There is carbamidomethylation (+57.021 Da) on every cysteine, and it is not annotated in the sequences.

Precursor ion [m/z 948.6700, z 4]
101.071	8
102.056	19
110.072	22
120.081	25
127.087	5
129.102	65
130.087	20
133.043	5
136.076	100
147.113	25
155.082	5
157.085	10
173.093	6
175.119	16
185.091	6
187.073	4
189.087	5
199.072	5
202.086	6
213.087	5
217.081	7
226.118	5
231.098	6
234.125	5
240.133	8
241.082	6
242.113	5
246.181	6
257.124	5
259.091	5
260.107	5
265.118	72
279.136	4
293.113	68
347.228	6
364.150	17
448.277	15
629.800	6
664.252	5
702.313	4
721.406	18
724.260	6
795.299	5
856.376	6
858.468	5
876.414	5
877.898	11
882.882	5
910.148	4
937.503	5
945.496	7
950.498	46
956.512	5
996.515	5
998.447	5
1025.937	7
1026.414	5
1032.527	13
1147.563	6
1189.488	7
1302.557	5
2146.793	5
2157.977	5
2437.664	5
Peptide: YEATSVQQKVN(deam)FSEEGETEEDDQDSSHSSVTTVK [very low]; alternatively YEATSVQ(deam)QKVNFSEEGETEEDDQDSSHSSVTTVK [very low]; alternatively YEATSVQQ(deam)KVNFSEEGETEEDDQDSSHSSVTTVK [very low]; alternatively YEATSVQQKVNFSEEGETEEDDQ(deam)DSSHSSVTTVK [very low]
Protein: Torsin-1A-interacting protein 1 (TOR1AIP1, Q5JTV8)
Position in protein: 203-236
Annotated peaks (best match):
147.113: y1 +K
246.181: y2 +V
347.228: y3 +T
448.277: y4 +T
721.406: y7 +SSV
858.468: y8 +H
945.496: y9 +S
1032.527: y10 +S
1147.563: y11 +D
1025.937: y19^2
293.113: b2 +YE
364.150: b3 +A
129.102: y1-H2O
130.087: y1-NH3
629.800: y12-NH3^2
1189.488: y22-H2O^2
265.118: a2
155.082: internal AT-H2O
173.093: internal AT
187.073: internal EG
189.087: internal TS
199.072: internal SE-H2O
213.087: internal ET-H2O
217.081: internal SE
231.098: internal ET
241.082: internal EE-H2O
257.124: internal QQ
259.091: internal EE
101.071: Imm-Q
102.056: Imm-E
110.072: Imm-H
120.081: Imm-F
136.076: Imm-Y

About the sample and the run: The analysed material came from Homo sapiens. Sample details: material: peripheral blood mononuclear cells; treatment: inflammatory stimulation; extract: nuclear proteins; method: Q Exactive LC-MS/MS. Digestion: trypsin. Ions fragmented via HCD.